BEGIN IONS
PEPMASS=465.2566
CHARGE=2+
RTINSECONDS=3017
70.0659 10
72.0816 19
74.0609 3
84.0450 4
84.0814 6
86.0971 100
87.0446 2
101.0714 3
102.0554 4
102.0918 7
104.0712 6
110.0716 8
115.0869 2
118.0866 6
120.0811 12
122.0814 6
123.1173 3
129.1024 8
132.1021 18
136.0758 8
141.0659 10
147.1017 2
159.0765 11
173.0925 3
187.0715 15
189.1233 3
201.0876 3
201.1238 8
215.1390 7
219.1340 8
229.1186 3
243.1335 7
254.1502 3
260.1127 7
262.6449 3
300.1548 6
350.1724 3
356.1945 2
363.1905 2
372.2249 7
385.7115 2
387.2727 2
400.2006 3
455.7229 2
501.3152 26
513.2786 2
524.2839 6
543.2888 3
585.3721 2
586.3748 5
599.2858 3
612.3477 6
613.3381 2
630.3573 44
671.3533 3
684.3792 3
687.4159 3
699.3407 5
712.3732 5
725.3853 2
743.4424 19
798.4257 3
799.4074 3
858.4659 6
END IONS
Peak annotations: 132.1021 (y1 +L) | 387.2727 (y3 +RV) | 501.3152 (y4 +N) | 630.3573 (y5 +E) | 743.4424 (y6 +I) | 372.2249 (y6^2) | 858.4659 (y7 +D) | 187.0715 (b2 +AD) | 300.1548 (b3 +I) | 699.3407 (b6 +ENR) | 350.1724 (b6^2) | 612.3477 (y5-H2O) | 159.0765 (a2) | 201.1238 (internal DI-CO) | 215.1390 (internal IE-CO) | 229.1186 (internal DI) | 243.1335 (internal IE) | 513.2786 (internal IENR) | 72.0816 (imm. V) | 84.0450 (imm. E-H2O) | 86.0971 (imm. L/I) | 102.0554 (imm. E)
Ranking: {"ADIENRVL": "99%"}
Modified residues: none; Calculated mass: 928.4978 Da; Bond coverage: 7 of 7; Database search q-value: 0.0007; Species: Homo sapiens; Order not shown by the fragments: none

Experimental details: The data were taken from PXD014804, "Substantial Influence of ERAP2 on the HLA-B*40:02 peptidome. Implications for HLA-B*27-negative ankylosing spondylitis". Species: Homo sapiens. Conditions of this sample: strain: HMy2.C1R transfected with HLA-B*40:02; material: B lymphoblastoid cells; extract: HLA class I-bound peptides (W6/32 immunoaffinity, acid elution). Enzyme field: none; sample not digested. The instrument in this experiment was Q Exactive; ions were fragmented by HCD.